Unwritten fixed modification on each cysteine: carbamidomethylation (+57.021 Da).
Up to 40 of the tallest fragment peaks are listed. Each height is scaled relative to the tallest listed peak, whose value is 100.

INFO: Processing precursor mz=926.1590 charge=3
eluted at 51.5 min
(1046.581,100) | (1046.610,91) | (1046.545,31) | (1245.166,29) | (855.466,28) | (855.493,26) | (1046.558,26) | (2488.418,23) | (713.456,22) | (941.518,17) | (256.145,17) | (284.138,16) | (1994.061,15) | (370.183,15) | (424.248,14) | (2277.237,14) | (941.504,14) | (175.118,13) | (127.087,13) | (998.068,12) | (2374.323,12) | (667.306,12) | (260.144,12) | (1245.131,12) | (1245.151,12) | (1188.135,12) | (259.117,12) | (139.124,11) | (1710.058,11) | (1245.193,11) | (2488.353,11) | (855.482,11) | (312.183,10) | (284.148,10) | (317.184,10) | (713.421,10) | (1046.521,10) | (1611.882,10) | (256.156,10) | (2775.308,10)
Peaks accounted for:
- y1 +R, 175.118
- y16 2+, 855.466
- y18 2+ +TA, 941.518
- y19 2+ +L, 998.068
- y20 2+ +P, 1046.581
- y22 2+ +PW, 1188.135
- y24 2+ +GG, 1245.166
- b24 2+, 1245.131
- b6-H2O, 667.306
- a2, 260.144
Top candidate: TWGGPWPLTAPVGVAVFPDDATRPIR (high)
Calculated mass: 2775.4497 Da
Error: +2.0 ppm
Intensity explained: 33%
Bonds covered: 8 of 25
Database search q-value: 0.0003
From protein: Epoxide hydrolase (Q8GMH6)
Position in protein: 317-342
Species: Streptomyces globisporus
Precursor neutral mass: 2775.455 Da
Order not fixed by the main ion series: T1-W2, P5-W6, T9-A10, P11-P24

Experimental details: Material from Streptomyces globisporus was analysed. Sample details: strain: M1 (rhizosphere isolate); material: mycelium (intracellular proteins); time: 3 days; extract: tryptic/Lys-C peptides of TCA-precipitated protein. Proteins were subjected to digestion with trypsin. Mass spectrometer: TripleTOF 5600.